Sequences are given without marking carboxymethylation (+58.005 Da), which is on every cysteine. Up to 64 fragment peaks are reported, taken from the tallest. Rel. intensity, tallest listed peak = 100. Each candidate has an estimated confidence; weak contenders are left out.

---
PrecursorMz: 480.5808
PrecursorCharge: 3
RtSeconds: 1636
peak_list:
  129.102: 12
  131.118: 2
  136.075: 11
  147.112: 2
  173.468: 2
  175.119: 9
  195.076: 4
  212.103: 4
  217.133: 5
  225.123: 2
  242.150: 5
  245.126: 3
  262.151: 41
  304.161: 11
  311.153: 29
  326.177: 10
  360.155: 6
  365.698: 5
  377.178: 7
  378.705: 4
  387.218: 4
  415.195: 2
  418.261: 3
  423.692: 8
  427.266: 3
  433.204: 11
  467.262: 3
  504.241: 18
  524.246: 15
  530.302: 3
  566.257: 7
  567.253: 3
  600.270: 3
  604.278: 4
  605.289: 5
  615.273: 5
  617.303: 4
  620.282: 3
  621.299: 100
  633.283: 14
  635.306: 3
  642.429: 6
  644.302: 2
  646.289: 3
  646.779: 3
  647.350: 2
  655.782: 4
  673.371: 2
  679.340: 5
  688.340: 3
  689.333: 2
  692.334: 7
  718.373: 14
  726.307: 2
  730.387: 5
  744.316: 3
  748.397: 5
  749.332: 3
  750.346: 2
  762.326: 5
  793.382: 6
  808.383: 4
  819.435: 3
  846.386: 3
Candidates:
#1 IKNYQTAPFDSR (0.99)
Calculated monoisotopic mass: 1438.7205 Da
Explained intensity: 52%
Cleavages seen: 7 of 11
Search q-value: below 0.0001
Neutral mass: 1438.721 Da
Labelled peaks:
y5: 621.299
y2: 262.151
y5 2+: 311.153
y4: 524.246
imm. Y: 136.075
y1: 175.119
y3: 377.178
y6: 692.334
y3-NH3: 360.155
y7: 793.382
b6: 748.397
b6-H2O 2+: 365.698
b6-H2O: 730.387
y5-NH3: 604.278
y2-NH3: 245.126
b7: 819.435
b5: 647.350

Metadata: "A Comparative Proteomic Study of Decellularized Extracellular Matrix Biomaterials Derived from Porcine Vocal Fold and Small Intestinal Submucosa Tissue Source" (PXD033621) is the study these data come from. Species sampled: Sus scrofa. Sample details: material: vocal fold; treatment: native (not decellularized). Proteolytic enzyme: trypsin. Acquisition was done on Orbitrap Fusion.